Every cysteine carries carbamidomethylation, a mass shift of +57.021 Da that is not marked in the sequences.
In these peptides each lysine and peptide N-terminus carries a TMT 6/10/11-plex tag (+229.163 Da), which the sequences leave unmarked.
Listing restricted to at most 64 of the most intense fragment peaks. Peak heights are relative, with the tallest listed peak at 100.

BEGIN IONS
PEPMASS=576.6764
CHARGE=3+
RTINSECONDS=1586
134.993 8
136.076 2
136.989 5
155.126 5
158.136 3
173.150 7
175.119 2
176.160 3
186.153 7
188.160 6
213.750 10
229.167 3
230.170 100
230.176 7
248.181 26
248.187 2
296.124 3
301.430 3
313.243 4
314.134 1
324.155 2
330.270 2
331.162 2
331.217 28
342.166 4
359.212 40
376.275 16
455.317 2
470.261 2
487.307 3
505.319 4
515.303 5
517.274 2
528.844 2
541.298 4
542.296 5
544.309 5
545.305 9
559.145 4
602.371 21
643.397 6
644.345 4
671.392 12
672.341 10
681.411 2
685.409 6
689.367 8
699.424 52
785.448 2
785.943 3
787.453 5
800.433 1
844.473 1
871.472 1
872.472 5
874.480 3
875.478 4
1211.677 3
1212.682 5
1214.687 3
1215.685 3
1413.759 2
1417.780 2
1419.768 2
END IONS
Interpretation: EPSEKPPEK 99%
Modified residues: only the fixed ones
Chemical formula: C69[13C]12H133N14[15N]3O23
Monoisotopic mass: 1727.0074 Da
Precursor error: -0.0 ppm
Matched intensity: 61%
Cleavages seen: 6 of 8
Organism: Mus musculus
Order taken from the database: P2-E4
Interpreted peaks: 230.170 tag ion, 296.124 internal PSE-H2O, 314.134 internal PSE, 324.155 internal PPE, 331.217 a1, 359.212 b1, 376.275 y1, 487.307 y2-H2O, 505.319 y2, 515.303 b5^2, 528.844 y5^2, 602.371 y3, 644.345 a4, 671.392 internal PSEK, 672.341 b4, 681.411 y4-H2O, 685.409 y8^2, 699.424 y4

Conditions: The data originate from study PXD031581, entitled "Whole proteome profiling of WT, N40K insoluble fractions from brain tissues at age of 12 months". Taxonomy: Mus musculus. The sample: run type: fraction series; material: hippocampus; time: 12 months of age; extract: RIPA-insoluble fraction (8 M urea, 2% SDS); tmt mix: wild type and N40K transgenic; fraction: 30. Proteolytic enzyme: trypsin. Note that the data were acquired on Q Exactive HF with HCD fragmentation.